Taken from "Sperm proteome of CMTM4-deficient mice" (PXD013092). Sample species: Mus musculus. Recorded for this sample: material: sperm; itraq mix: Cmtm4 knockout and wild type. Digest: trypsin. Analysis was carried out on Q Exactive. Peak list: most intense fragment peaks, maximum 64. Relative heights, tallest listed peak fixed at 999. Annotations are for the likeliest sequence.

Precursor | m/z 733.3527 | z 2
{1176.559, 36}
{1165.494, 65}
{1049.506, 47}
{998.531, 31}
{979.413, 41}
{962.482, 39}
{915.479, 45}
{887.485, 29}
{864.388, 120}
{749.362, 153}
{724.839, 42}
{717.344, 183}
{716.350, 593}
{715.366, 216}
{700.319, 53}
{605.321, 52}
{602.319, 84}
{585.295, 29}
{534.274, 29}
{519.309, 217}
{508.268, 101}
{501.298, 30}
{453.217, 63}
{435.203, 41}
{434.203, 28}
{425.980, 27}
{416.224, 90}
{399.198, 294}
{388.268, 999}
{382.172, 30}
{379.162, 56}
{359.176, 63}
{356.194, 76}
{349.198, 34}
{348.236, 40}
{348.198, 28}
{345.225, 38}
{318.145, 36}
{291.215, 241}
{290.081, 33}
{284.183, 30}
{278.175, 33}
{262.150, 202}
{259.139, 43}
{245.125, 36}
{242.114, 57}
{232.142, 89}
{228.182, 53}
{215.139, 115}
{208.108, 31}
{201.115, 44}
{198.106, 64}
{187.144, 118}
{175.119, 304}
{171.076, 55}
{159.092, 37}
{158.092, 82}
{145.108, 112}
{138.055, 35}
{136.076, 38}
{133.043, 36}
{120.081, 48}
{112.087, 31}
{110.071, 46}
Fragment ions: y1 +R = 175.119; y2 +S = 262.150; y6 = 749.362; y7 +D = 864.388; y8 +D = 979.413; y9 +W = 1165.494; b3 +(+144.10)-RWD = 602.319; b4 +D = 717.344; b6 +VV = 915.479; y1-NH3 = 158.092; y2-NH3 = 245.125; b3-NH3 = 585.295; b4-NH3 = 700.319; a6 = 887.485; p-NH3 2+ = 724.839; int(VVC(+57.02)) = 359.176; R-NH3 immonium = 112.087; C(cam) immonium = 133.043; W immonium = 159.092; cleaved tag = 145.108
Leading candidate: (+144.10)-RWDDVVC(+57.02)ESR, almost certain
Modified residues: an iTRAQ 4-plex tag on the N-terminus and carbamidomethylation on C7
Calculated mass: 1464.6901 Da
Explained intensity: 28%
Backbone bonds with an ion: 7 of 9
Taxon: Mus musculus